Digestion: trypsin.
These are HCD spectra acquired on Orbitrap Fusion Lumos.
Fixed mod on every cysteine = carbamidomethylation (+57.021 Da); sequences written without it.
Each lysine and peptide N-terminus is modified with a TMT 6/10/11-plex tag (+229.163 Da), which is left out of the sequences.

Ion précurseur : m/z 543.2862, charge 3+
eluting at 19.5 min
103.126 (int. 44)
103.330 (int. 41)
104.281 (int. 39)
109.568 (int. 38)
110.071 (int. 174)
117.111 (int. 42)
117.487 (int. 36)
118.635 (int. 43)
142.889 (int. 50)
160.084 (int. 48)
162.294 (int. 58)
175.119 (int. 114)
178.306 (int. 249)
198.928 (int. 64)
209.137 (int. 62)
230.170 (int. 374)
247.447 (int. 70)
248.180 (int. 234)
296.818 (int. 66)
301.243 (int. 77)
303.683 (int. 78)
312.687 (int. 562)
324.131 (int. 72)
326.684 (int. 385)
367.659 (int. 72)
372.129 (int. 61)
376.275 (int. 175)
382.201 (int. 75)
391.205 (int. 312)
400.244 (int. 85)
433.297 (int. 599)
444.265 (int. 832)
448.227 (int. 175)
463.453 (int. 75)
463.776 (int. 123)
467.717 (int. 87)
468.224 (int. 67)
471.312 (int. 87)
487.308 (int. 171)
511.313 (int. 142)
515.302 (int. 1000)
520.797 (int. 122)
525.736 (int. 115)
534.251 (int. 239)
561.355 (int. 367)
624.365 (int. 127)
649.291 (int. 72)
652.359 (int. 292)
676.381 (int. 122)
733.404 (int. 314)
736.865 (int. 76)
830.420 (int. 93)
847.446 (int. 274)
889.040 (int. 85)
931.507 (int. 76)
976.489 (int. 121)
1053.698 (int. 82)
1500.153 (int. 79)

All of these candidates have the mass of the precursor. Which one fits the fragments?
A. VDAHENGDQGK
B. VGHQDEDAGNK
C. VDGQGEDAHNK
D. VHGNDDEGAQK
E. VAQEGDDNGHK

Answer: A

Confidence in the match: firm
Peak identities: 376.275 -> y1 +K | 433.297 -> y2 +G | 561.355 -> y3 +Q | 676.381 -> y4 +D | 733.404 -> y5 +G | 847.446 -> y6 +N | 976.489 -> y7 +E | 444.265 -> b2 +VD | 515.302 -> b3 +A | 652.359 -> b4 +H | 326.684 -> b4^2 | 391.205 -> b5^2 +E | 448.227 -> b6^2 +N | 534.251 -> b8^2 +GD | 830.420 -> y6-NH3 | 382.201 -> b5-H2O^2 | 468.224 -> b7-NH3^2 | 525.736 -> b8-NH3^2 | 301.243 -> a1 | 487.308 -> a3 | 624.365 -> a4 | 324.131 -> int. DAH | 110.071 -> imm. H | 230.170 -> intact tag